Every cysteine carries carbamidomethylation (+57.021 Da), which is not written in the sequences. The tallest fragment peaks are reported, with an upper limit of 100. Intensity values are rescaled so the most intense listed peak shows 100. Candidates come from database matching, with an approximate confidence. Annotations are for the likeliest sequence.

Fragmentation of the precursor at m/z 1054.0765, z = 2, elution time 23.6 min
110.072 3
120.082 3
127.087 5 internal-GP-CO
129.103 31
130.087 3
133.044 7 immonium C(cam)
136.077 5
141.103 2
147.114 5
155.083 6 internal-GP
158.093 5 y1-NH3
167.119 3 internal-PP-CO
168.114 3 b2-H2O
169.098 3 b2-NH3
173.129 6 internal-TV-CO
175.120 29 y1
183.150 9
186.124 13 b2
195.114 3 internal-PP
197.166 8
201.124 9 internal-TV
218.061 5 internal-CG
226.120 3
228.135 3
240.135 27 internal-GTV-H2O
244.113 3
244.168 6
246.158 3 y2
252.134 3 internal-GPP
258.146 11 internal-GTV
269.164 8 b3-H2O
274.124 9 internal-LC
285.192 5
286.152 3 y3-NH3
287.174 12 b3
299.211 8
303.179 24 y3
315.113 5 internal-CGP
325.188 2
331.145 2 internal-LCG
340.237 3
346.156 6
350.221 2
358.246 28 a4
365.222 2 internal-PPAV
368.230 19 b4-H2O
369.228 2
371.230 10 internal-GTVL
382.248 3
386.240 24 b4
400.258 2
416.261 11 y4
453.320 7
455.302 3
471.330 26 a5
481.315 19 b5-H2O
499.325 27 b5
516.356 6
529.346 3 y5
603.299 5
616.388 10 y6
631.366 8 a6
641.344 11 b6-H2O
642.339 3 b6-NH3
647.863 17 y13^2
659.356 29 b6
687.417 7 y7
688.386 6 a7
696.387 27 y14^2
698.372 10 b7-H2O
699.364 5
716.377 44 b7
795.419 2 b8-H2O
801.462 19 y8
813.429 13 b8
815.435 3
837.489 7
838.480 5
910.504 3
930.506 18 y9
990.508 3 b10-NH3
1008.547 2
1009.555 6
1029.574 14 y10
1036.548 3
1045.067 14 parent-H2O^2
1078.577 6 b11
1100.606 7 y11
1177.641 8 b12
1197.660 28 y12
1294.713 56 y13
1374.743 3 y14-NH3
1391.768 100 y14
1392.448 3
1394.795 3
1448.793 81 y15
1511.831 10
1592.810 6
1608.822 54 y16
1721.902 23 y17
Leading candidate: KGTVLCGPPPAVENASLIGAR (confidence 0.99)
Mods: only the fixed ones
Molecular formula: C91H155N27O28S
Calculated mass: 2106.1256 Da
Intensity explained: 84%
From protein: Neurocan core protein (NCAN, O14594)

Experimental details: The sample originates from Homo sapiens. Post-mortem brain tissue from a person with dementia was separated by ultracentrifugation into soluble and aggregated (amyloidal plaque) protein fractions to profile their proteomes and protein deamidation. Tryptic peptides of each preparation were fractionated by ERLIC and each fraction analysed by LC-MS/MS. Recorded for this sample: run type: fraction series; material: post-mortem brain tissue; clinical group: dementia; fraction: ERLIC fraction 04. The digesting enzyme was trypsin. Peptide fragmentation: HCD.